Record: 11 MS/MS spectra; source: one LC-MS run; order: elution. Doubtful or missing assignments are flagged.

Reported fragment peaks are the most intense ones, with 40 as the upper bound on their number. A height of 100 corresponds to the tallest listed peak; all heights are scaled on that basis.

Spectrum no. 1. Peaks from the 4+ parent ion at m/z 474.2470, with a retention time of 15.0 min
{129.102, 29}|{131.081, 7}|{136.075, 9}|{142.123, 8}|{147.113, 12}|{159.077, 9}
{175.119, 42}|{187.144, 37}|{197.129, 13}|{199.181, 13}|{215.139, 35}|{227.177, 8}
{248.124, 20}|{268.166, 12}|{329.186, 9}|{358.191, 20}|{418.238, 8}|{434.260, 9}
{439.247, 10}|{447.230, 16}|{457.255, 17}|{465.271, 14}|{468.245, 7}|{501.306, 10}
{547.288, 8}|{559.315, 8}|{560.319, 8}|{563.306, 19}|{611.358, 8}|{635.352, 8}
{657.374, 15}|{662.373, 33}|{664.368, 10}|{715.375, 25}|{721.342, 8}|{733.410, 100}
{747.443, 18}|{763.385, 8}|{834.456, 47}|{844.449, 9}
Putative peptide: GTTNNHPCLLKPAEATAR
Est. probability: 0.90
Peak annotations: 175.119 [y1], 418.238 [y4], 547.288 [y5], 715.375 [y7], 358.191 [y7++], 635.352 [y12++], 159.077 [b2], 131.081 [a2]

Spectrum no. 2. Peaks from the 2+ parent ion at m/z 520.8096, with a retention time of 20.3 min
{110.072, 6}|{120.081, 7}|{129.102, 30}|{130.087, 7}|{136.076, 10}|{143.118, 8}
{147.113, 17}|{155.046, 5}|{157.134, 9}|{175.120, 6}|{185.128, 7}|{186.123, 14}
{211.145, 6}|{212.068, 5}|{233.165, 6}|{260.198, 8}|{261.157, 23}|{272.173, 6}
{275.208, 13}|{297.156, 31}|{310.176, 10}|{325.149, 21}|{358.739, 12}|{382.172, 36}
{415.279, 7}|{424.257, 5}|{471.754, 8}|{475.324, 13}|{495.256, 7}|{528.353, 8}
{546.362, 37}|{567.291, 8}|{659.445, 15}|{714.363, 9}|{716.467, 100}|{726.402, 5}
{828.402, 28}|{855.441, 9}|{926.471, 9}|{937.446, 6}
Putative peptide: GN(-17.03)GIGLATVKK
Est. probability: 0.70
Peak annotations: 147.113 [y1], 275.208 [y2], 475.324 [y4], 546.362 [y5], 659.445 [y6], 716.467 [y7], 358.739 [y7++], 415.279 [y8++], 155.046 [b2], 212.068 [b3], 325.149 [b4], 382.172 [b5], 495.256 [b6], 129.102 [y1-H2O], 130.087 [y1-NH3], 528.353 [y5-H2O], 297.156 [a4], 157.134 [internal LA-CO], 185.128 [internal LA]

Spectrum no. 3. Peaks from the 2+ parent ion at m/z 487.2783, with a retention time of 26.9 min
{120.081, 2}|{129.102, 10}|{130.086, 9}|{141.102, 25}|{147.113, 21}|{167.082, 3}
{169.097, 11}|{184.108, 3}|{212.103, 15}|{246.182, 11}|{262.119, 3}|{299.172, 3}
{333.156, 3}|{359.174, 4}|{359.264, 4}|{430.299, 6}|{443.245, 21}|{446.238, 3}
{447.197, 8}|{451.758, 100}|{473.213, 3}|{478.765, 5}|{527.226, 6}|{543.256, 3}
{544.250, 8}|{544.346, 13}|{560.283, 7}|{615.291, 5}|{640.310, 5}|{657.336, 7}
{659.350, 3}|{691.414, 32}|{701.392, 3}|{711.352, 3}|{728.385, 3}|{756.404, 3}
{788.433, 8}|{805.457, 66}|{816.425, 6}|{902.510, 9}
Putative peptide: APNFNALVK
Est. probability: 0.99
Precursor mass error: +2.9 ppm
Explained intensity: 92%
Order taken from the database: none
Peak annotations: 147.113 [y1], 246.182 [y2], 359.264 [y3], 430.299 [y4], 544.346 [y5], 691.414 [y6], 805.457 [y7], 902.510 [y8], 451.758 [y8++], 169.097 [b2], 544.250 [b5], 615.291 [b6], 129.102 [y1-H2O], 130.086 [y1-NH3], 788.433 [y7-NH3], 443.245 [y8-NH3++], 527.226 [b5-NH3], 711.352 [b7-NH3], 141.102 [a2], 478.765 [p-NH3++], 184.108 [internal PN-CO], 212.103 [internal PN], 262.119 [internal NF], 299.172 [internal NAL], 333.156 [internal FNA], 359.174 [internal PNF], 446.238 [internal FNAL], 447.197 [internal NFNA], 473.213 [internal PNFN], 657.336 [internal PNFNAL], 120.081 [immonium F]

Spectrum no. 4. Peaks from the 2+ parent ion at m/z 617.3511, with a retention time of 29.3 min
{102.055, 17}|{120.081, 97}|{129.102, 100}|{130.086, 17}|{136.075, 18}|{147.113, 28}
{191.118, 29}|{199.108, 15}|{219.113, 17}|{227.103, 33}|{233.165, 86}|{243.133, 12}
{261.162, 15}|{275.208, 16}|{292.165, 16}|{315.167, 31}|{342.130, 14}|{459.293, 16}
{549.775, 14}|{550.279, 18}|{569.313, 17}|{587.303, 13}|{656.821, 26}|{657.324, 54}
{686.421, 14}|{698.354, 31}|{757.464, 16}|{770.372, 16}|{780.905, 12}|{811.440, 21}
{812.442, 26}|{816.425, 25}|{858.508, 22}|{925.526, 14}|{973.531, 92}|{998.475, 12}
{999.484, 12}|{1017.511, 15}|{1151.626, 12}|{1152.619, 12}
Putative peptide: FIDTANLAQIK
Est. probability: 0.90
Precursor mass error: +9.0 ppm
Explained intensity: 47%
Order taken from the database: F1-I2, N6-L7, A8-I10
Peak annotations: 147.113 [y1], 459.293 [y4], 686.421 [y6], 757.464 [y7], 858.508 [y8], 973.531 [y9], 261.162 [b2], 129.102 [y1-H2O], 130.086 [y1-NH3], 233.165 [a2], 120.081 [immonium F]

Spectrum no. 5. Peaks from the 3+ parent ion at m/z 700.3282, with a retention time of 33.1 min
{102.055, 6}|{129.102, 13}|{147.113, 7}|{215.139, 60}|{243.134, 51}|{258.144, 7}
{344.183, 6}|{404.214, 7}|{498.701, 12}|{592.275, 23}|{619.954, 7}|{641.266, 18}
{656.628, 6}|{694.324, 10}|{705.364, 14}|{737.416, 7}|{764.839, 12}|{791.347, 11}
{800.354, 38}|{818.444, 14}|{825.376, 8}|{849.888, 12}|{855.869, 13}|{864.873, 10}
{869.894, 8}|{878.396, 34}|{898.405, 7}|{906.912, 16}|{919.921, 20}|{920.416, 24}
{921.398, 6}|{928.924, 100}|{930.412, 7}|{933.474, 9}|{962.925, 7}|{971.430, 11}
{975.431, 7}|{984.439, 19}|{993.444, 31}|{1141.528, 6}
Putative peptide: IETGVANTGDAVDIIGMGAEK with a calcium ion in place of two protons (+37.947 Da); the site is not settled
Est. probability: 0.90
Peak annotations: 147.113 [y1], 404.214 [y4], 592.275 [y6], 705.364 [y7], 818.444 [y8], 933.474 [y9], 764.839 [y15++], 800.354 [y16++], 849.888 [y17++], 878.396 [y18++], 928.924 [y19++], 993.444 [y20++], 243.134 [b2], 344.183 [b3], 129.102 [y1-H2O], 258.144 [y2-H2O], 791.347 [y16-H2O++], 919.921 [y19-H2O++], 920.416 [y19-NH3++], 984.439 [y20-H2O++], 215.139 [a2], 694.324 [p-H2O+++], 102.055 [immonium E]

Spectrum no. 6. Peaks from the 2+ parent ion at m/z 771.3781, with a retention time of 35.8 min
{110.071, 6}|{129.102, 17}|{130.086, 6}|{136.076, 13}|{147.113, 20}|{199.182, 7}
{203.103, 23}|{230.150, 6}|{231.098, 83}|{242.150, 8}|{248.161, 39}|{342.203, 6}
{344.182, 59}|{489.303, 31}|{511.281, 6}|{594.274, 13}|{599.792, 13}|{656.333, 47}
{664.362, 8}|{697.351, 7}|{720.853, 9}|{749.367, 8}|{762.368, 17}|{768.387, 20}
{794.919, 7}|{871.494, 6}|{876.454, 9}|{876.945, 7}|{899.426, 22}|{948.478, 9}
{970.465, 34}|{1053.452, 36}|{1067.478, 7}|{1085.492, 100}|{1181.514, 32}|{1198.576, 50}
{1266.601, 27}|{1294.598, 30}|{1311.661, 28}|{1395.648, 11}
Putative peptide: TELIDAMAADAGITK with a sodium ion in place of a proton (+21.982 Da); the site is not settled
Est. probability: 0.90
Peak annotations: 147.113 [y1], 248.161 [y2], 489.303 [y5], 697.351 [y7], 768.387 [y8], 899.426 [y9], 970.465 [y10], 1085.492 [y11], 1198.576 [y12], 599.792 [y12++], 1311.661 [y13], 656.333 [y13++], 720.853 [y14++], 231.098 [b2], 344.182 [b3], 1053.452 [b10], 1181.514 [b12], 1294.598 [b13], 1395.648 [b14], 129.102 [y1-H2O], 130.086 [y1-NH3], 230.150 [y2-H2O], 1067.478 [y11-H2O], 203.103 [a2], 1266.601 [a13], 762.368 [p-H2O++], 242.150 [internal AGI], 342.203 [internal LID]

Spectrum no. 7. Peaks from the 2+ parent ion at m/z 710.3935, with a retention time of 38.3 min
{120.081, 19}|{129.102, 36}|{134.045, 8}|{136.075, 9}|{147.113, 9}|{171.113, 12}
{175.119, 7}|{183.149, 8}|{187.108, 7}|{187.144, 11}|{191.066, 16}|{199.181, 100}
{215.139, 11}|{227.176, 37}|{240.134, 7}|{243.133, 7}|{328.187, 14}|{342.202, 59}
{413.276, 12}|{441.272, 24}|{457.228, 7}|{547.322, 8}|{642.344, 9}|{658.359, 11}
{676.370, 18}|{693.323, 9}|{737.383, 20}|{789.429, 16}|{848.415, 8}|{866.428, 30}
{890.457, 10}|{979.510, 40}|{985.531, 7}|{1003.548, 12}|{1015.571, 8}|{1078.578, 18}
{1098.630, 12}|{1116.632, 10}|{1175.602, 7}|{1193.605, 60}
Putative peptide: IIDVIEKGFTLGD
Est. probability: 0.99
Precursor mass error: +4.8 ppm
Explained intensity: 72%
Order taken from the database: K7-T10
Peak annotations: 134.045 [y1], 191.066 [y2], 737.383 [y7], 866.428 [y8], 979.510 [y9], 1078.578 [y10], 1193.605 [y11], 227.176 [b2], 342.202 [b3], 441.272 [b4], 1116.632 [b10], 848.415 [y8-H2O], 1175.602 [y11-H2O], 199.181 [a2], 413.276 [a4], 171.113 [internal LG], 187.144 [internal TL-CO], 215.139 [internal TL], 243.133 [internal IE], 328.187 [internal IDV], 457.228 [internal DVIE], 120.081 [immonium F]

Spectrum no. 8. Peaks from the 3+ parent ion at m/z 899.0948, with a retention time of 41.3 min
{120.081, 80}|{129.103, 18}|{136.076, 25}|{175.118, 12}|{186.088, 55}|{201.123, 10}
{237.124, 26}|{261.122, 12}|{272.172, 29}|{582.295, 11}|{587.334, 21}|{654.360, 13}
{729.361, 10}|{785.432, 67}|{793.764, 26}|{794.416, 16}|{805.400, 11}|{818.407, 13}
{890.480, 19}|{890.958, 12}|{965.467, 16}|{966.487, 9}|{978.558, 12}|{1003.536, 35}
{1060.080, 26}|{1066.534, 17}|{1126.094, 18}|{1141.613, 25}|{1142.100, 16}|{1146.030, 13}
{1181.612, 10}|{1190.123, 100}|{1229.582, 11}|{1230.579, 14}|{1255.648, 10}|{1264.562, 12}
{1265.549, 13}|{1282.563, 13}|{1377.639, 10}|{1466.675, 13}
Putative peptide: ETDLGWNHELSLAYTFKNNGPAFA
Est. probability: 0.90
Precursor mass error: -3.3 ppm
Explained intensity: 31%
Order taken from the database: E1-S11, L12-A13, K17-G20, P21-A22, F23-A24
Peak annotations: 237.124 [y2], 818.407 [y8], 965.467 [y9], 1066.534 [y10], 1229.582 [y11], 1282.563 [b11], 1466.675 [b13], 1146.030 [b20++], 1264.562 [b11-H2O], 1265.549 [b11-NH3], 1377.639 [b12-H2O], 120.081 [immonium F], 136.076 [immonium Y], 1230.579 [y11 isotope]

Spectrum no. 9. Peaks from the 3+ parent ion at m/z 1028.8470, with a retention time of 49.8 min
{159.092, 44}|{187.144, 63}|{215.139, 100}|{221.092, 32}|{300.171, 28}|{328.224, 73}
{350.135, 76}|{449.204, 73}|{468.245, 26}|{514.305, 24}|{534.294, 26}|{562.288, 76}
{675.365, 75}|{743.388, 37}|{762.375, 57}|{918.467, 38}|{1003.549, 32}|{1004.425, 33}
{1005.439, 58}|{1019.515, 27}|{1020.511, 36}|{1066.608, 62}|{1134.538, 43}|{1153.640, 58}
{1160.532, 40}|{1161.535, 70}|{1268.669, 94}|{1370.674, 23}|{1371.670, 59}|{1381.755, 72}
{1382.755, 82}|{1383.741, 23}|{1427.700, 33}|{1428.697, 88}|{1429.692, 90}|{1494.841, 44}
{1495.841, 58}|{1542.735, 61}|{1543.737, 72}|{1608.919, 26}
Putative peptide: AVLAKYEDLPTLMFDEIDTGVSGEISNR isolated at M+1
Est. probability: 0.60
Peak annotations: 762.375 [y7], 918.467 [y9], 1019.515 [y10], 1134.538 [y11], 1003.549 [b9], 1020.511 [y10 isotope]

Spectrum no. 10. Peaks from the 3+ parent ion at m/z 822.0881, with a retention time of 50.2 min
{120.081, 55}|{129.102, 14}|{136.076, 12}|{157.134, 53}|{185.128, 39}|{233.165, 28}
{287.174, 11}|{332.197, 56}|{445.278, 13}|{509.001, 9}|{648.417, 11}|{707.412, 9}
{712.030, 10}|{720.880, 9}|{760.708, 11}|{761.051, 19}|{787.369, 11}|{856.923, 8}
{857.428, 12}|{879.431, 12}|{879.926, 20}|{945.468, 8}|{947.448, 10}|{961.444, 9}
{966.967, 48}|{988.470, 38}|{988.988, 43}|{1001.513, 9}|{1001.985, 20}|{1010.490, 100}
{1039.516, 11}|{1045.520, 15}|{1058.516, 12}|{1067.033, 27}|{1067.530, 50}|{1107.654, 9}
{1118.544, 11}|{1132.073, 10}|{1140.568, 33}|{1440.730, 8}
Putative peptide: AIFISGYTTAPLAANLDYVLQGK with a calcium ion in place of two protons (+37.947 Da) (unlocalised)
Est. probability: 0.40
Peak annotations: 707.412 [y6], 856.923 [y16++], 966.967 [y18++], 1010.490 [y19++], 1067.033 [y20++], 1140.568 [y21++], 760.708 [y21+++], 185.128 [b2], 332.197 [b3], 445.278 [b4], 129.102 [y1-H2O], 1001.985 [y19-NH3++], 1058.516 [y20-NH3++], 157.134 [a2], 120.081 [immonium F], 136.076 [immonium Y], 857.428 [y16++ isotope], 1067.530 [y20++ isotope]

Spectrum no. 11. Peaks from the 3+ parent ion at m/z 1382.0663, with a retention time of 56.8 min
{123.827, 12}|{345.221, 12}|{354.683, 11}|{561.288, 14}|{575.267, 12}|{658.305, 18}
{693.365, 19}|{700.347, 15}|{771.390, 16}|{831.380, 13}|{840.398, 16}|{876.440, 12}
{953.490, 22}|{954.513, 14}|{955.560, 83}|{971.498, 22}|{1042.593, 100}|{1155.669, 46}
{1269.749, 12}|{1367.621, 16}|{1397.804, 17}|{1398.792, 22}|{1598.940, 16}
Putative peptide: TTDVTGTISLPSGVEMVM(+15.99)PGDNLTITVELLSPIALSEGLR isolated at M+1
Est. probability: 0.30
Close rivals: TTDVTGTISLPSGVEM(+15.99)VMPGDNLTITVELLSPIALSEGLR isolated at M+1 (confidence 0.25)
Peak annotations under the best match: 345.221 [y3], 561.288 [y5], 955.560 [y9], 1042.593 [y10], 1155.669 [y11], 1397.804 [y13], 575.267 [b6], 876.440 [b9], 658.305 [b7-H2O], 771.390 [b8-H2O], 971.498 [b10-H2O]

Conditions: The study covers Cellulophaga lytica and Pseudosulfitobacter pseudonitzschiae. The proteins were cleaved with trypsin. Instrument and fragmentation method: Orbitrap Exploris 480, HCD.